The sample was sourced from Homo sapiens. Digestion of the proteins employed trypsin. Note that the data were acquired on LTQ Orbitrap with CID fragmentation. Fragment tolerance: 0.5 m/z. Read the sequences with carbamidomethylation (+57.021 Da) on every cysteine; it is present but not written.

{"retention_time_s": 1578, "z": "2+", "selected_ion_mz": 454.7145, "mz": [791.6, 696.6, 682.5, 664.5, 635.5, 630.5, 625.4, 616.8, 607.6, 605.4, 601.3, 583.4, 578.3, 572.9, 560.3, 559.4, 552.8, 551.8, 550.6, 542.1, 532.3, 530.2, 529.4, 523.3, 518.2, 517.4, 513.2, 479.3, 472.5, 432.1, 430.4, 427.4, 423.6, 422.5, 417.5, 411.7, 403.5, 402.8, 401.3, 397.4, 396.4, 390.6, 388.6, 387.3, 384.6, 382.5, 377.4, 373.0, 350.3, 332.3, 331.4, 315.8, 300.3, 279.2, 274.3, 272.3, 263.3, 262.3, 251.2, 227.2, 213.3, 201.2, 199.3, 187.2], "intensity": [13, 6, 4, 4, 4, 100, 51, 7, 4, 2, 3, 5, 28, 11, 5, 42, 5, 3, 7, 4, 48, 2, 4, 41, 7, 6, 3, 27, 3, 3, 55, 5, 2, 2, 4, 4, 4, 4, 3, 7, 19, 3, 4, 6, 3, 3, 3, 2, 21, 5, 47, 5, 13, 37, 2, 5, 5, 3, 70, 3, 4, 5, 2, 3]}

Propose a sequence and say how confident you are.
1. DYAEVGRV (prob. 0.99)

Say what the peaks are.
- 251.2: a2
- 274.3: y2
- 279.2: b2
- 331.4: y3
- 350.3: b3
- 396.4: b7^2
- 430.4: y4
- 479.3: b4
- 559.4: y5
- 578.3: b5
- 630.5: y6
- 635.5: b6
- 791.6: b7

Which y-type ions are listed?
y2, y3, y4, y5 and y6.